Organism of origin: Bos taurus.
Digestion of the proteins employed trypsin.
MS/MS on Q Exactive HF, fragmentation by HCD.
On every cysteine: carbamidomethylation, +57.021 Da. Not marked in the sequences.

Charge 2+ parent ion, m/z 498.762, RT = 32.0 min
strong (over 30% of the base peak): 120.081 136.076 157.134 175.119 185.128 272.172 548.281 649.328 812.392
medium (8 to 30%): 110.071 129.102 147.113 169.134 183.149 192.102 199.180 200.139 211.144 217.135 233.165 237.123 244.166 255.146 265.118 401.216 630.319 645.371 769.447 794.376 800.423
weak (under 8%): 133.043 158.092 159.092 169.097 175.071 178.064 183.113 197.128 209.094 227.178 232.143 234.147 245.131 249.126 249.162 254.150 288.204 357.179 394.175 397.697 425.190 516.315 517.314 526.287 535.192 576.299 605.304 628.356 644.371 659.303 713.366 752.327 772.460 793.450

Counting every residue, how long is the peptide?
8 residues in total.

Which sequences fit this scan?
ALYTFEPR (secure, 99%)

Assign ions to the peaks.
120.081 = imm. F | 136.076 = imm. Y | 157.134 = a2 | 158.092 = y1-NH3 | 175.119 = y1 | 185.128 = b2 | 237.123 = int(YT-CO) | 255.146 = y2-NH3 | 265.118 = int(YT) | 272.172 = y2 | 397.697 = y6-H2O(2+) | 401.216 = y3 | 548.281 = y4 | 649.328 = y5 | 794.376 = y6-H2O | 812.392 = y6

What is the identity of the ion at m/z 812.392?
m/z 812.392 represents y6, namely the last 6 residues (YTFEPR), charge 1+.